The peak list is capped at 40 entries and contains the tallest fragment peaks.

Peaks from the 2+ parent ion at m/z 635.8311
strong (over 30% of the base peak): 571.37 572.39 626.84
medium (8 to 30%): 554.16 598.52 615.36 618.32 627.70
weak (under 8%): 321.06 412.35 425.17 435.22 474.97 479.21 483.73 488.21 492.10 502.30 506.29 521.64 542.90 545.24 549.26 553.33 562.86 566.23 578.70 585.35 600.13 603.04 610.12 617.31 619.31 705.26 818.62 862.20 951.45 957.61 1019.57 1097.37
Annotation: 321.06 (y3) | 549.26 (y5) | 542.90 (y9++) | 571.37 (y10++) | 566.23 (b5) | 435.22 (b4-H2O) | 1019.57 (b9-H2O) | 425.17 (a4) | 554.16 (b10-NH3++ or b10-H2O++) | 626.84 (parent-H2O++)
Interpretation: EGHELRVESSK
Probability: 0.99
Modifications: none; Calculated monoisotopic mass: 1269.6313 Da; Precursor mass error: +12.8 ppm; Matched intensity: 49%; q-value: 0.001; Precursor neutral mass: 1269.648 Da; Residues the ladder does not order: H3-L5, V7-E8, S9-K11

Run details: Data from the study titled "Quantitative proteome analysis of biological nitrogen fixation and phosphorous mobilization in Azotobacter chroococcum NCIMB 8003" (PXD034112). Experimental condition: organism: Azotobacter chroococcum; strain: NCIMB 8003; material: cells. Proteins were cut into peptides with trypsin. MS2 spectra: CID, acquired on Orbitrap Fusion. The fragment scans are low resolution (about ±0.5 m/z).